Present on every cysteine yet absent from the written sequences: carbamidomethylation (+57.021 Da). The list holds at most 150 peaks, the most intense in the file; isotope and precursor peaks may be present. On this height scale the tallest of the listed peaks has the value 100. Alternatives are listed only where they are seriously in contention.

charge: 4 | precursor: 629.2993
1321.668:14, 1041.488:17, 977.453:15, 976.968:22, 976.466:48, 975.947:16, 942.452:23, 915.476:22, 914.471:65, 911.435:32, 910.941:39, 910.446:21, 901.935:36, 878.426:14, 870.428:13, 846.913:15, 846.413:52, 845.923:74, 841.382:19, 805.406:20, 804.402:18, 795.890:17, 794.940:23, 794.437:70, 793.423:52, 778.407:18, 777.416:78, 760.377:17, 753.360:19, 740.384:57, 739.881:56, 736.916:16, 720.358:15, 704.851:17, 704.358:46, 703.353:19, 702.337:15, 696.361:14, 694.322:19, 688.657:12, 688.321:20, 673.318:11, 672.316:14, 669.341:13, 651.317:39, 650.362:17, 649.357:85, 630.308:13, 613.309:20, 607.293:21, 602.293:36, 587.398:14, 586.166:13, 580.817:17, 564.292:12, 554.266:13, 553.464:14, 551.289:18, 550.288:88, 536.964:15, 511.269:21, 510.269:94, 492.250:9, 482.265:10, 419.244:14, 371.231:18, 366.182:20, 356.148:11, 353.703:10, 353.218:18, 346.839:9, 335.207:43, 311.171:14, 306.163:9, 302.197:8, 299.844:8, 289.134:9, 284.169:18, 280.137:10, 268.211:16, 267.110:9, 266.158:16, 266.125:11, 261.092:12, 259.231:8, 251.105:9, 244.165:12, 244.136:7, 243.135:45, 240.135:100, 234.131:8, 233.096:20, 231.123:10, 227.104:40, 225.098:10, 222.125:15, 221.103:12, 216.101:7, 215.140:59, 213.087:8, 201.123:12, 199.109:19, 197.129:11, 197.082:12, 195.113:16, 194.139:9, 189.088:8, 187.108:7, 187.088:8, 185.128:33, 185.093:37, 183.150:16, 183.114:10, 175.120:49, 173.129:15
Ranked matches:
* EKLEMEM(+15.99)EAARHEHQVMLMR (confidence 0.90)
* EKLEM(+15.99)EMEAARHEHQVMLMR (confidence 0.05)
The site of the modification is ambiguous.
Theoretical neutral mass: 2513.1647 Da; Error: +1.3 ppm; Organism: Homo sapiens; Precursor neutral mass: 2513.168 Da
Marked peaks under the best match:
mz,ion
175.120,y1
306.163,y2
419.244,y3
550.288,y4
649.357,y5
777.416,y6
914.471,y7
704.358,y11++
739.881,y12++
804.402,y13++
942.452,y15++
672.316,y16+++
371.231,b3
289.134,y2-NH3
760.377,y6-NH3
795.890,y13-NH3++
910.446,y15-CH4SO++
240.135,b2-H2O
353.218,b3-H2O
482.265,b4-H2O
613.309,b5-H2O
551.289,y4 isotope
650.362,y5 isotope
740.384,y12++ isotope
910.941,y15-CH4SO++ isotope
911.435,y15-CH4SO++ 2nd isotope
915.476,y7 isotope

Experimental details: Biological source: Homo sapiens. Proteins were proteolysed with trypsin. Fragmentation mode: HCD.